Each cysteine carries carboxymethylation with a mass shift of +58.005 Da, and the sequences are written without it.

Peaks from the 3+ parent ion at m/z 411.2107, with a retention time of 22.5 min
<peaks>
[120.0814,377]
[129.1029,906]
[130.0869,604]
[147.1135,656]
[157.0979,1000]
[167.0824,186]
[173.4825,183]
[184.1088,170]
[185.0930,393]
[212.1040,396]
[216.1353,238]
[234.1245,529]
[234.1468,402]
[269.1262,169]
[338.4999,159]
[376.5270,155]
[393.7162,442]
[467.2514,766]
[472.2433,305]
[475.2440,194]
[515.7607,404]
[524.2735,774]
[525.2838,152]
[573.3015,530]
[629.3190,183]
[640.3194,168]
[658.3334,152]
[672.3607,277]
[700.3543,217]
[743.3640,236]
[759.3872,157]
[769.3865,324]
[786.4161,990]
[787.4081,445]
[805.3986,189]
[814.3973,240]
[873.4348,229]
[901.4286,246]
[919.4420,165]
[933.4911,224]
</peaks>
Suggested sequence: SPNFGRPGNASK [almost certain]
Chemical formula: C52H82N18O17; Calculated monoisotopic mass: 1230.6105 Da; Share of listed intensity explained: 61%; Backbone bonds with an ion: 6 of 11; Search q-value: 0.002; From protein: MYH6_7 (MEDL_36678, A0A8S3SV11); Protein's organism: Mytilus edulis; Neutral mass: 1230.610 Da; Order taken from the database: S1-P2, G5-R6, P7-A10
Assigned peaks: F immonium at 120.08, y1-18 at 129.10, y1-17 at 130.09, y1 at 147.11, a2 at 157.10, b2-18 at 167.08, PN-28 internal at 184.11, b2 at 185.09, PN internal at 212.10, y2-18 at 216.14, y2 at 234.15, PGN internal at 269.13, y8^2 at 393.72, y9^2 at 467.25, NFGR internal at 475.24, y10-17^2 at 515.76, y10^2 at 524.27, y6 at 573.30, y9 at 933.49

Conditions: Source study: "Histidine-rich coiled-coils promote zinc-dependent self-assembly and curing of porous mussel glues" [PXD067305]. Sample organism: Mytilus edulis. Protease used: trypsin. Acquisition was done on Orbitrap Fusion.